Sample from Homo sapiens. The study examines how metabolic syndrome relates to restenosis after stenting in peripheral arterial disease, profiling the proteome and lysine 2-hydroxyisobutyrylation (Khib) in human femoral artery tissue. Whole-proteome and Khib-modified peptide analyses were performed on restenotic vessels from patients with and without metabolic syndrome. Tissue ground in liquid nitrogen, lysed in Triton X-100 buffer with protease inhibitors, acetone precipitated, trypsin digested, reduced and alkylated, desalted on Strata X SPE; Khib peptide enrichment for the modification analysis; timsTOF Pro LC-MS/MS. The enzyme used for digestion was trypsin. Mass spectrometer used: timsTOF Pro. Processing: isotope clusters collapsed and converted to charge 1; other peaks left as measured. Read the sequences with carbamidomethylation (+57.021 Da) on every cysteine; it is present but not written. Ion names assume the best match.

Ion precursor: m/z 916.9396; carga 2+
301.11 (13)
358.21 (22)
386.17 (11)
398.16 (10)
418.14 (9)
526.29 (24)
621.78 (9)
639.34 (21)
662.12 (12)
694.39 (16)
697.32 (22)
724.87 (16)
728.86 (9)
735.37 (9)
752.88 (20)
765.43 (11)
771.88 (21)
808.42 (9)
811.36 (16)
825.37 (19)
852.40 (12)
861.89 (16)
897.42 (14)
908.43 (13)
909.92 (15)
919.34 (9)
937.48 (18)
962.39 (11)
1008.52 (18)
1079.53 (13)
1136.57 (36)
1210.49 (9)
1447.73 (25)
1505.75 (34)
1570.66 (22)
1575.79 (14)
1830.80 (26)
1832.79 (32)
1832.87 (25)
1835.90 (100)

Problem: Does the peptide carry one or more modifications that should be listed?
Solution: None to report.

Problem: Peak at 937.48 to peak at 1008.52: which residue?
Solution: gap=71.04; residue=alanine (A); residue mass=71.04

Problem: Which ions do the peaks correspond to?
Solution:
- y3+, 358.21
- b5+, 386.17
- y5+, 526.29
- y7+, 694.39
- b8+, 697.32
- y17++, 752.88
- y8+, 765.43
- b10+, 825.37
- prec-NH3++, 908.43
- y10+, 937.48
- y11+, 1008.52
- y12+, 1079.53
- y13+, 1136.57
- y16+, 1447.73
- y18+, 1575.79
- prec+, 1832.87

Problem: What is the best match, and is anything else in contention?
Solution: DAAAGPDVGAAGDAPAPAPNK - 99%

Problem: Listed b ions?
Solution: b5, b8 and b10.

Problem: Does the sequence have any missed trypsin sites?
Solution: None.

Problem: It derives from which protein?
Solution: Diacylglycerol O-acyltransferase 1 (DGAT1, O75907), residues 33 to 53.